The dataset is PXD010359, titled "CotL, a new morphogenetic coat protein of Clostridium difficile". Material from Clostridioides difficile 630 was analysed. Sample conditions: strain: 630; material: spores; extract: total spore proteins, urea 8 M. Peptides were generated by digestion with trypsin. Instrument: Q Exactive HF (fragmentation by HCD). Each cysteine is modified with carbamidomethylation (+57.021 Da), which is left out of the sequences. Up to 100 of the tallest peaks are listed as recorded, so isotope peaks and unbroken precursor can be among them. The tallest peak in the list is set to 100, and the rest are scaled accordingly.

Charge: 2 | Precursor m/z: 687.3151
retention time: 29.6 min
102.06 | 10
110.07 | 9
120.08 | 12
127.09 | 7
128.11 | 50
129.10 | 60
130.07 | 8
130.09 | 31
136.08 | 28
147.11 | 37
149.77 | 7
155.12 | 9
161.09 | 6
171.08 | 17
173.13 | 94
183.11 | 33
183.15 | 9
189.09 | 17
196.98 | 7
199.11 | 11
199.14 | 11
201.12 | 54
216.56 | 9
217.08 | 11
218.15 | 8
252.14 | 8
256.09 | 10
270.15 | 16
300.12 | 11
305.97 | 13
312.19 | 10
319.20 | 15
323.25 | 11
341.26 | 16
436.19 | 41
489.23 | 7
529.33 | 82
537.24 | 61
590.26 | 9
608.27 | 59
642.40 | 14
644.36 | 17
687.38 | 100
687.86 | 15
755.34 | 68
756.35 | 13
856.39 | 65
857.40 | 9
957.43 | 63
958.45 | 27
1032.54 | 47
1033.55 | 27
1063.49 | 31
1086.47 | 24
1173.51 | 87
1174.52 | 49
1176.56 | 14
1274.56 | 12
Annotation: 147.11 = y1 +K; 436.19 = y3 +CE; 537.24 = y4 +T; 608.27 = y5 +A; 755.34 = y6 +F; 856.39 = y7 +T; 957.43 = y8 +T; 1086.47 = y9 +E; 1173.51 = y10 +S; 1274.56 = y11 +T; 201.12 = b2 +VT; 129.10 = y1-H2O; 130.09 = y1-NH3; 590.26 = y5-H2O; 183.11 = b2-H2O; 270.15 = b3-H2O; 173.13 = a2; 161.09 = int(TS-CO); 171.08 = int(TS-H2O); 189.09 = int(TS); 217.08 = int(SE); 102.06 = imm E; 120.08 = imm F; 756.35 = y6 13C; 857.40 = y7 13C; 1174.52 = y10 13C
Suggested sequence: VTSETTFATCEK (near certain)
Matched intensity: 60%
From protein: Sugar-phosphate dehydrogenase (CD630_23230, Q185J7)
Neutral mass: 1372.616 Da